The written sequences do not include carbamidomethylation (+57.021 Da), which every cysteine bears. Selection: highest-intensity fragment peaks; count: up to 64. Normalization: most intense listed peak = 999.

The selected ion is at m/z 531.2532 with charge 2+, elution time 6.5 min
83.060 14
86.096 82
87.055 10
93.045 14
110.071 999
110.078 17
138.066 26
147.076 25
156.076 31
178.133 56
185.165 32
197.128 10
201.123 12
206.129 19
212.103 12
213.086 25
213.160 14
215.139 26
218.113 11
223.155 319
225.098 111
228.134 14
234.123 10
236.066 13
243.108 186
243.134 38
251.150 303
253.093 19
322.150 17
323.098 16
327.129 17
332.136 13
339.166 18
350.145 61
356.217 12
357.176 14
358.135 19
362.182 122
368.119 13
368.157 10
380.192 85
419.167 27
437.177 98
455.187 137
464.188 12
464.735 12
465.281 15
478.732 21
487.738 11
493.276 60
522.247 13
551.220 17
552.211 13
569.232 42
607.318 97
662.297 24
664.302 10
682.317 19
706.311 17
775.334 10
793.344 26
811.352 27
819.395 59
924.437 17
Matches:
1. HLEINPDHS (99%)
Modifications: none | Chemical formula: C45H68N14O16 | Theoretical neutral mass: 1060.4938 Da | Matched intensity: 87% | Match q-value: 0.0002 | Measured neutral mass: 1060.492 Da | Cleavage: one end was not made by the enzyme | Residues whose order the peaks leave open: none
Fragment matches: {"y2 +HS": 243.108, "y3 +D": 358.135, "y4 +P": 455.187, "y5 +N": 569.232, "y6 +I": 682.317, "y7 +E": 811.352, "y8 +L": 924.437, "b2 +HL": 251.150, "b3 +E": 380.192, "b4 +I": 493.276, "b5 +N": 607.318, "b7 +PD": 819.395, "b8 2+ +H": 478.732, "y2-H2O": 225.098, "y4-H2O": 437.177, "y5-H2O": 551.220, "y6-H2O": 664.302, "y7-H2O": 793.344, "b3-H2O": 362.182, "a2": 223.155, "a4": 465.281, "precursor-H2O 2+": 522.247, "int NP": 212.103, "int PD": 213.086, "int LE-CO": 215.139, "int IN": 228.134, "int LE": 243.134, "int DH": 253.093, "int NPD": 327.129, "int EIN-H2O": 339.166, "int PDH": 350.145, "int LEI": 356.217, "int EIN": 357.176, "int NPDH": 464.188, "Imm-L/I": 86.096, "Imm-N": 87.055, "Imm-H": 110.071}

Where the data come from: Sample source (organism): Homo sapiens. Recorded for this sample: material: conditioned medium; strain: follower subpopulation. Enzymatic digestion was performed using trypsin. Recorded with HCD fragmentation (instrument: Thermo Orbitrap Fusion Lumos Tribrid).